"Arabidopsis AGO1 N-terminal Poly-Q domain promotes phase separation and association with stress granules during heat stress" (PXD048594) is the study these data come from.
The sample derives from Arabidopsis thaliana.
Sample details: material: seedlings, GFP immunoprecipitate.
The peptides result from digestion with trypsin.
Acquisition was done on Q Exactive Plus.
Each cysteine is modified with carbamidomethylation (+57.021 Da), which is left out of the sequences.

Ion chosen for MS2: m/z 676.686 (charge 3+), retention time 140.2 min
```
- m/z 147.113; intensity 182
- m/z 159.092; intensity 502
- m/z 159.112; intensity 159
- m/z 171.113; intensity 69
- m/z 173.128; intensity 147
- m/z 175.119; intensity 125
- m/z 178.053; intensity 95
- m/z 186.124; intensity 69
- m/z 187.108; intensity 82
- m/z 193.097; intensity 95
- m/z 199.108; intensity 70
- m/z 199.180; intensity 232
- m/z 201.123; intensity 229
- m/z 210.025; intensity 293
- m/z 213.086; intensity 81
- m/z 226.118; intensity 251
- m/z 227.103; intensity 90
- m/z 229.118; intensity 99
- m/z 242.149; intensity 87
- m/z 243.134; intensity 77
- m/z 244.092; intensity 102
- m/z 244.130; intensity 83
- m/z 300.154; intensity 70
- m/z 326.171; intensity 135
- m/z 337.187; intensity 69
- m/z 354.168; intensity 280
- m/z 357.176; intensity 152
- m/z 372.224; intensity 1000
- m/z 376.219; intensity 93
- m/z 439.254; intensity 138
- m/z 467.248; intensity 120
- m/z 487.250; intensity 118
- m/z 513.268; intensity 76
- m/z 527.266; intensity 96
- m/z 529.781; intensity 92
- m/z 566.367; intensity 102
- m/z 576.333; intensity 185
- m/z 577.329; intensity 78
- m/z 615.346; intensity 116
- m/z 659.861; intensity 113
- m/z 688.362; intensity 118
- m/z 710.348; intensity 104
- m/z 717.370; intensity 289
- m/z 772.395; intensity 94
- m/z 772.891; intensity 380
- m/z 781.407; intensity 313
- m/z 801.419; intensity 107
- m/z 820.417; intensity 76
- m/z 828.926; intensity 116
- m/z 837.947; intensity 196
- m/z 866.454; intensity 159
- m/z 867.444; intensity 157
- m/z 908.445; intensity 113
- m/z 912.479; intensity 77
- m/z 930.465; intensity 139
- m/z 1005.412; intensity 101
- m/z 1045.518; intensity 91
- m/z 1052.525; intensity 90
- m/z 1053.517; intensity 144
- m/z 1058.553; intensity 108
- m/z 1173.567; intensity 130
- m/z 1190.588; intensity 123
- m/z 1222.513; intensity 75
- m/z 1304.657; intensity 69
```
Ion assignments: 147.113 y1 +K, 372.224 y3 +PQ, 487.250 y4 +D, 244.130 y4^2+, 615.346 y5 +K, 801.419 y6 +W, 930.465 y7 +E, 1058.553 y8 +K, 529.781 y8^2+, 659.861 y10^2+ +LF, 717.370 y11^2+ +D, 781.407 y12^2+ +Q, 837.947 y13^2+ +I, 354.168 b3 +[Gln->pyro-Glu]-QEL, 467.248 b4 +I, 710.348 b6 +QD, 828.926 b13^2+, 772.395 y12-18^2+, 772.891 y12-17^2+, 820.417 b13-17^2+, 213.086 a2, 326.171 a3, 439.254 a4, 201.123 internal DL-28, 226.118 internal PQ, 229.118 internal DL, 242.149 internal IQ, 243.134 internal EL, 244.092 internal QD, 357.176 internal IQD, 159.092 imm(W)
Candidate sequences:
* [Gln->pyro-Glu]-QELIQDLFKEWKDPQK (confidence 0.99)
Calculated monoisotopic mass: 2027.0364 Da | Stretches of unproven order: Q1-L3, L7-F8, P14-Q15